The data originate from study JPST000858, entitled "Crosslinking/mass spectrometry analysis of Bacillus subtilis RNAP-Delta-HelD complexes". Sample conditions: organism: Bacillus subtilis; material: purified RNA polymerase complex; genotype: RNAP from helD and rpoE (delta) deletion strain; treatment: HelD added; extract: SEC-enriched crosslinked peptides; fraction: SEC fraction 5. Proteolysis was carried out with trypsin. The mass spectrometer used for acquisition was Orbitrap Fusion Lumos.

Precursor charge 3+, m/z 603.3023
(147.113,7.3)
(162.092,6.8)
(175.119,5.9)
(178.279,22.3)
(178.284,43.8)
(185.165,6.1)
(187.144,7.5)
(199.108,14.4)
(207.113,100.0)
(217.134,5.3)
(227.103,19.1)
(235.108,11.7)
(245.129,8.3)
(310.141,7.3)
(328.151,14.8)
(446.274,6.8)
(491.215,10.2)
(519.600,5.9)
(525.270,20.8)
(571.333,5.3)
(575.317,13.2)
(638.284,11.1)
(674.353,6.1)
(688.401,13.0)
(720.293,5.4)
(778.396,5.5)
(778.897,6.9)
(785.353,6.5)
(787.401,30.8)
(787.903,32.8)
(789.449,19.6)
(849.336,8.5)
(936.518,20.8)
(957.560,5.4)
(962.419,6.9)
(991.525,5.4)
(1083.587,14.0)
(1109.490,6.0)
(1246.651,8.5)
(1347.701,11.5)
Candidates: {"SFPETYFFTLENGKK": 0.99}
Chemical formula: C86H122N18O25
Monoisotopic mass: 1806.8829 Da
Error: +1.2 ppm
Intensity explained: 75%
Bond coverage: 10 of 14
Neutral mass: 1806.885 Da
Stretches of unproven order: S1-F2, P3-E4, N12-K14
Peak identities:
| m/z | ion |
|---|---|
| 147.113 | y1 |
| 199.108 | PE-CO internal |
| 207.113 | a2 |
| 217.134 | FP-CO internal |
| 227.103 | PE internal |
| 235.108 | b2 |
| 245.129 | FP internal |
| 310.141 | PET-H2O internal |
| 328.151 | PET internal |
| 446.274 | y4 |
| 491.215 | PETY internal |
| 525.270 | y13 3+ |
| 575.317 | y5 |
| 638.284 | PETYF internal |
| 674.353 | y11 2+ |
| 688.401 | y6 |
| 778.396 | y13-H2O 2+ |
| 778.897 | y13-H2O 2+ 13C |
| 785.353 | PETYFF internal |
| 787.401 | y13 2+ |
| 787.903 | y13 2+ 13C |
| 789.449 | y7 |
| 936.518 | y8 |
| 1083.587 | y9 |
| 1246.651 | y10 |
| 1347.701 | y11 |